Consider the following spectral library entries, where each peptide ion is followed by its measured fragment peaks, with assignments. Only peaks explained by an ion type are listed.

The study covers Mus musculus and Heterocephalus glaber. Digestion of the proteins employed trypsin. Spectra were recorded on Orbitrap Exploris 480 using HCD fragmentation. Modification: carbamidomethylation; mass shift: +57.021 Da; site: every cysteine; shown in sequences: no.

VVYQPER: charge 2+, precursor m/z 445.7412
136.0760	171	imm Y
171.1493	421	a2+
175.1193	117	y1+
199.1448	133	b2+
256.1348	14	y4-H2O++
292.1297	59	internal-YQ
384.1880	122	y3-NH3+
401.2145	393	y3+
436.7379	20	p-H2O++
511.2612	41	y4-H2O+
512.2495	72	y4-NH3+
529.2756	110	y4+
675.3165	16	y5-NH3+
692.3369	999	y5+
791.4026	130	y6+
Estimated confidence: 99%

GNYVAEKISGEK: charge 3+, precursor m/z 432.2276
129.1030	999	y1-H2O+
136.0762	813	imm Y
147.1132	301	y1+
155.0459	285	b2-NH3+
172.0725	352	b2+
201.0864	213	internal-AE
322.6877	220	y6-NH3++
333.1798	205	y3+
420.2108	702	y4+
480.7735	376	y9++
533.2939	577	y5+
661.3928	830	y6+
790.4341	231	y7+
861.4772	772	y8+
Estimated confidence: 99%